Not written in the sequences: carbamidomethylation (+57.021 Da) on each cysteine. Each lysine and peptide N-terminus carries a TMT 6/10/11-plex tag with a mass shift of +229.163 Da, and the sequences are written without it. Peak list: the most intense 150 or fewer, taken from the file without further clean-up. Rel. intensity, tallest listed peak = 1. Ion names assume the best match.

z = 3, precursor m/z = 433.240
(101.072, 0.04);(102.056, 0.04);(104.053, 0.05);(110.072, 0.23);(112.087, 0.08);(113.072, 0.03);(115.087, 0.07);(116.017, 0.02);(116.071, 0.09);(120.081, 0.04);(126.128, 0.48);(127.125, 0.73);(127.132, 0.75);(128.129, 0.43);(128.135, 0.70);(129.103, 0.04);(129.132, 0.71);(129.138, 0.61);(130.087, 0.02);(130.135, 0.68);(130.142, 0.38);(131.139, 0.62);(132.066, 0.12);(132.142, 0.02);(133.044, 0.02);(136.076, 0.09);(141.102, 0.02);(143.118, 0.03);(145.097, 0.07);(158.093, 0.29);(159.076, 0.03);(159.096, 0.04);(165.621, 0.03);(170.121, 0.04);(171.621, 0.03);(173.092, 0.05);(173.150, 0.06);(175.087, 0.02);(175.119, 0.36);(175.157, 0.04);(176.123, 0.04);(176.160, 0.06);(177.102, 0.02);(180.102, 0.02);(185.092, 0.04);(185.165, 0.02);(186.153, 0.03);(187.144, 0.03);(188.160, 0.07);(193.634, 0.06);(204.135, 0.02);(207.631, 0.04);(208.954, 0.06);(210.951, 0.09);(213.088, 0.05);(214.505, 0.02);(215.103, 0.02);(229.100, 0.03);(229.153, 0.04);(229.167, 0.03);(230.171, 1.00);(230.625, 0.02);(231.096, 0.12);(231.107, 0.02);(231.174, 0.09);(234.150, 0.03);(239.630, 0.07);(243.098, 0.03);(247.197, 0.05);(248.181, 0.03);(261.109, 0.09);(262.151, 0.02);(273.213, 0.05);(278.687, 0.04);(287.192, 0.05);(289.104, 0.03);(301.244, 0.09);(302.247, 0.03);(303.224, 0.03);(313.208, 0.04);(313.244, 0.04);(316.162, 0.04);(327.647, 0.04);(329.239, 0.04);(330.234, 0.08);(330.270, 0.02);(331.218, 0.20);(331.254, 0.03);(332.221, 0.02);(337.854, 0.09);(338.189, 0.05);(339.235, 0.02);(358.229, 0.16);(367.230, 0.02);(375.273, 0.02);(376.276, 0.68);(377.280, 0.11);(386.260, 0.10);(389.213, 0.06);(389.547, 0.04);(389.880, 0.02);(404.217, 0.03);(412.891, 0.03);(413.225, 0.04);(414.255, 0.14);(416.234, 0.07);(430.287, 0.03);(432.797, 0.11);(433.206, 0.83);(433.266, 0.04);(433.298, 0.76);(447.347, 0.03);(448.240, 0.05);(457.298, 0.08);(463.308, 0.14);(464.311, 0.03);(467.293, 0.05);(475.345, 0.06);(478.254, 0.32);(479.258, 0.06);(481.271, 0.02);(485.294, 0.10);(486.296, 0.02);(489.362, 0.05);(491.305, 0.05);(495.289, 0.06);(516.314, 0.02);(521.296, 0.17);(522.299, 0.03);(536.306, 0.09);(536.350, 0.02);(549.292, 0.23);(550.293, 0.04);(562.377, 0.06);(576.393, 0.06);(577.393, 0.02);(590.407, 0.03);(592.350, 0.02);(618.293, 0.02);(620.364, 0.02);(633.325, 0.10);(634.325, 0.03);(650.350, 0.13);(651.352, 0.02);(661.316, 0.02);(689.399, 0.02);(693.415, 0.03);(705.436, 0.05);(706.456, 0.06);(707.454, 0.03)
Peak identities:
y(1): 376.276
y(2): 536.306
y(3): 650.350
b(1): 331.218
b(2): 478.254
b(3): 549.292
y(3)-NH3: 633.325
b(2)-CH4SO: 414.255
b(3)-CH4SO: 485.294
a(1): 303.224
a(3): 521.296
imm M: 104.053
imm C(cam): 133.044
whole tag: 230.171
reporter ion: 126.128
reporter ion: 127.125
reporter ion: 127.132
reporter ion: 128.129
reporter ion: 128.135
reporter ion: 129.132
reporter ion: 129.138
reporter ion: 130.135
reporter ion: 130.142
reporter ion: 131.139
reporter ion M+1: 132.142
b(1) M+1: 332.221
y(1) M+1: 377.280
b(2) M+1: 479.258
b(3)-CH4SO M+1: 486.296
a(3) M+1: 522.299
b(3) M+1: 550.293
y(3)-NH3 M+1: 634.325
y(3) M+1: 651.352
Rank 1: TM[Oxidation]AVNCK
How sure: confident
Other candidates: none
Mods: oxidation on M2 | Explained intensity: 56% | Protein: Titin (Ttn, A2ASS6) | Residues: 27661-27667 | Precursor neutral mass: 1296.698 Da

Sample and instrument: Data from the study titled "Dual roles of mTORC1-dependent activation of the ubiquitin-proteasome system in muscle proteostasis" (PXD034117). The material is from Mus musculus. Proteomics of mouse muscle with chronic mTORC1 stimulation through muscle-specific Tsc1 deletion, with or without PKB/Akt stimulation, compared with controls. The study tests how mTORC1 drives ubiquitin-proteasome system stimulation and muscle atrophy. Sample details: material: skeletal muscle. Digestion protease: trypsin. The spectra were recorded on Q Exactive HF.